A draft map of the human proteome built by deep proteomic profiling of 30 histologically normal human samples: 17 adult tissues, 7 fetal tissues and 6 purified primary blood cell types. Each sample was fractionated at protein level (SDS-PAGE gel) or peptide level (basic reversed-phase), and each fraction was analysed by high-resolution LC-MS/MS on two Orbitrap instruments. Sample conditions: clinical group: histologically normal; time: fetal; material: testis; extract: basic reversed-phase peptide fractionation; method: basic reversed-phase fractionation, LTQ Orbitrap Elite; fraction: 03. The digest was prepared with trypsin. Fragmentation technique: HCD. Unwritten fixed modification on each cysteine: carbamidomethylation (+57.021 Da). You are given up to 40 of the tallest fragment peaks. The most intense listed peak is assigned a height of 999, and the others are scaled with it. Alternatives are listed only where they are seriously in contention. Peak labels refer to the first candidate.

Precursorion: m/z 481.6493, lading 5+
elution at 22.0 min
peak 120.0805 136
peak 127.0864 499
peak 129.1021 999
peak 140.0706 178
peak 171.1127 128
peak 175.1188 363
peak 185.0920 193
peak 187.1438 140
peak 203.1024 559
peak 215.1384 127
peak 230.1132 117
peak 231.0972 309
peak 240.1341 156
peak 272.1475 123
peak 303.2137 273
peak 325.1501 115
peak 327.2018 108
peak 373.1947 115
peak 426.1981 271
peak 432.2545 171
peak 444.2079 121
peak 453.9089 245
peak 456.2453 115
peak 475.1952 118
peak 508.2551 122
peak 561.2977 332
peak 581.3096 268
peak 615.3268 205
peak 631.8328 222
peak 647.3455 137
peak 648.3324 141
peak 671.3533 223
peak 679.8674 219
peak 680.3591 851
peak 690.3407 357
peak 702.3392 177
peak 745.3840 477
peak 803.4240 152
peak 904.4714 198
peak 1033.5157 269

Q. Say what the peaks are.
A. y1 at 175.1188, y2 at 303.2137, y3 at 432.2545, y4 at 561.2977, y5 at 690.3407, y6 at 803.4240, y7 at 904.4714, y8 at 1033.5157, y9^2 at 581.3096, y10^2 at 631.8328, y11^2 at 680.3591, y11^3 at 453.9089, b2 at 231.0972, y4-18^2 at 272.1475, y8-18^2 at 508.2551, y11-18^2 at 671.3533, a2 at 203.1024, internal TL-28 at 187.1438, internal TL at 215.1384, internal TQ at 230.1132, internal PTK at 327.2018, internal PTKE at 456.2453

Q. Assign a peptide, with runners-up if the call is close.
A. TETQEKNTLPTKETIEQ(deam)EKR
Estimated probability: 99%
Other possibilities: n/a

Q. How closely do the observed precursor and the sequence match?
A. By calculation the m/z is 481.6499, which means an error of -1.2 ppm.

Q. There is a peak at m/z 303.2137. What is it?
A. m/z 303.2137 is identified as y2, representing the last 2 residues (KR), charge 1+.

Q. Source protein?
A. Thymosin beta-10 (TMSB10, P63313), residues 21 to 40.